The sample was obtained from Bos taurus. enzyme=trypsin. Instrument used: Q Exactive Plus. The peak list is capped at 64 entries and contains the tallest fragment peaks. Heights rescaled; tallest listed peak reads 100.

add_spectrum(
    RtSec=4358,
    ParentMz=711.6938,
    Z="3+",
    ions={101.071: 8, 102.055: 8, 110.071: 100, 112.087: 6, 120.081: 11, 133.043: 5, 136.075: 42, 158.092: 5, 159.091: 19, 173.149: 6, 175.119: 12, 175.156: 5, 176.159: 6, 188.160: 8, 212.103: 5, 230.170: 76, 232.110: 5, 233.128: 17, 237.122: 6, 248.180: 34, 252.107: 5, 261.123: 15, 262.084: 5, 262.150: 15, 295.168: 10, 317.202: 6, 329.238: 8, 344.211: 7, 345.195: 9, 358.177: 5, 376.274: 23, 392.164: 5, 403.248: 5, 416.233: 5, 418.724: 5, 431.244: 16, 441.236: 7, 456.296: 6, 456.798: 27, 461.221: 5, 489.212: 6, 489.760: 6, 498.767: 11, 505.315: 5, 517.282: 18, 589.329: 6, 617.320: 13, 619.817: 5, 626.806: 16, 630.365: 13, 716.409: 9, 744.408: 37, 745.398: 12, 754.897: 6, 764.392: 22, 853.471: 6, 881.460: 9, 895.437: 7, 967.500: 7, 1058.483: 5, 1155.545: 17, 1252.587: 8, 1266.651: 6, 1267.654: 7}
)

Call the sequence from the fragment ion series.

The precursor has m/z 711.6938 and charge 3+, which gives a neutral mass of 2132.060 Da.

Beginning at water plus a proton (19.018), read the y ions from the C-terminus:
y1 175.119: +156.101 = R
y2 262.150: +87.031 = S
y? 764.392: +502.242 = a stretch that the mass alone does not identify
y? 895.437: +131.045 = M
y? 1058.483: +163.046 = Y
y? 1155.545: +97.062 = P
y? 1252.587: +97.042 = P
The gap from the last y ion to the whole peptide (MH+) is 880.48, which corresponds to a stretch that the mass alone does not identify

b ladder, read from the N-terminal end, beginning with a proton (1.007):
b1 345.195: +344.188 = D with the terminal +229.16
b2 416.233: +71.038 = A
b3 517.282: +101.049 = T
b4 630.365: +113.083 = L/I
b5 744.408: +114.043 = N
b6 881.460: +137.052 = H

That gives (tmt)-DATLNHPPYM<502.242>SR; these steps do not settle the rest. L is written for L/I.

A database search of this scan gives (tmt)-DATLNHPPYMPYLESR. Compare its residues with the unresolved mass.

502.242 Da is PYLE, whose residues add up to 502.243.
Peptide mass: 2132.056 Da (calculated).

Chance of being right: 0.99
Fragment ions: 175.119 (y1), 262.150 (y2), 764.392 (y6), 895.437 (y7), 1058.483 (y8), 1155.545 (y9), 1252.587 (y10), 626.806 (y10++), 345.195 (b1), 416.233 (b2), 517.282 (b3), 630.365 (b4), 744.408 (b5), 881.460 (b6), 441.236 (b6++), 489.760 (b7++), 619.817 (b9++), 158.092 (y1-NH3), 317.202 (a1), 716.409 (a5), 853.471 (a6), 233.128 (internal PY-CO), 252.107 (internal NH), 261.123 (internal PY), 358.177 (internal PPY), 392.164 (internal PYM), 489.212 (internal PPYM), 102.055 (imm(E)), 110.071 (imm(H)), 112.087 (imm(R-NH3)), 136.075 (imm(Y)), 230.170 (tag ion)